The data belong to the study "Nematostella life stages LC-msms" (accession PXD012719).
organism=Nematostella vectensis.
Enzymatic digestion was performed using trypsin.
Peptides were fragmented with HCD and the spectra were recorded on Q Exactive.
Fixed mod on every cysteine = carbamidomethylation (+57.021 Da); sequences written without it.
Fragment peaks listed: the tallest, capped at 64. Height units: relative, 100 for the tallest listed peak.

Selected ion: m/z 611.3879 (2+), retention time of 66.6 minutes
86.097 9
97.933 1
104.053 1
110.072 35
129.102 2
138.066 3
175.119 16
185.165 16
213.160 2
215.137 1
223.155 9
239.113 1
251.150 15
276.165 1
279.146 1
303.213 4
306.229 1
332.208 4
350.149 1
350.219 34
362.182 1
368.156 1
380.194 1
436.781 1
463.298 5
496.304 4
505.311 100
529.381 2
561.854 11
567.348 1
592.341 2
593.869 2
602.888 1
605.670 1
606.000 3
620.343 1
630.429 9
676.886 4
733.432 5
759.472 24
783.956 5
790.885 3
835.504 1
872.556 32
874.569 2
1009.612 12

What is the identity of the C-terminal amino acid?
R = arginine.

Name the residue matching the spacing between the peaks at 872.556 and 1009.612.
Taking the difference yields 137.056, in agreement with histidine (H), residue mass 137.059.

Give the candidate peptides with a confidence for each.
VIHLETLLKR - near certain

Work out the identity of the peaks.
* 175.119 = y1
* 303.213 = y2
* 529.381 = y4
* 630.429 = y5
* 759.472 = y6
* 872.556 = y7
* 436.781 = y7²⁺
* 1009.612 = y8
* 505.311 = y8²⁺
* 561.854 = y9²⁺
* 213.160 = b2
* 350.219 = b3
* 463.298 = b4
* 592.341 = b5
* 496.304 = y8-H2O²⁺
* 332.208 = b3-H2O
* 185.165 = a2
* 215.137 = internal-TL
* 223.155 = internal-IH-CO
* 251.150 = internal-IH
* 362.182 = internal-HLE-H2O
* 380.194 = internal-HLE
* 86.097 = immonium L/I
* 110.072 = immonium H

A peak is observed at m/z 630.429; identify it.
The signal at m/z 630.429 corresponds to y5, namely the last 5 residues (TLLKR), charge 1+.

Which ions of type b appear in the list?
b2, b3, b4 and b5.

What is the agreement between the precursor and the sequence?
The mass error is +0.6 ppm, as the calculated m/z is 611.3875.